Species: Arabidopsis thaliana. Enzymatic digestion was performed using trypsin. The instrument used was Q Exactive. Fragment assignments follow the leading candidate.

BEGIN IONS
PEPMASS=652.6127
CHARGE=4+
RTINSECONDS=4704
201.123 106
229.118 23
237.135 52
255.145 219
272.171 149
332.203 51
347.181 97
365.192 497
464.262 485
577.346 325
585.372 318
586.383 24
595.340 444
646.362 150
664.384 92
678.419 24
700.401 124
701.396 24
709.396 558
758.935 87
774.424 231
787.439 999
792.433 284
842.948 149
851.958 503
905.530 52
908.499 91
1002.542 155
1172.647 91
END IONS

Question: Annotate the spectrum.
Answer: y2 +PR = 272.171 | y5 +TVL = 585.372 | y6 +D = 700.401 | y10 2+ = 595.340 | y12 2+ +DL = 709.396 | y13 2+ +V = 758.935 | y14 2+ +G = 787.439 | y15 2+ +E = 851.958 | y16 2+ +L = 908.499 | b3 +NLH = 365.192 | b4 +V = 464.262 | b5 +L = 577.346 | b6 +S = 664.384 | b7 +Q = 792.433 | b8 +L = 905.530 | y2-NH3 = 255.145 | y8-NH3 = 1002.542 | y15-H2O 2+ = 842.948 | b3-H2O = 347.181 | b6-H2O = 646.362 | b7-H2O = 774.424 | b11-H2O = 1172.647 | int LS = 201.123 | int DL = 229.118 | int HV = 237.135

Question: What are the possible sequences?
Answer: {"NLHVLSQLEGVDLGIYRDTVLPR": "very strong"}

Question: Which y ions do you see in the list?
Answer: y2, y5, y6, y10, y12, y13, y14, y15 and y16.

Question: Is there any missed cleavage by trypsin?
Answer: 1; cleavage was missed after R17.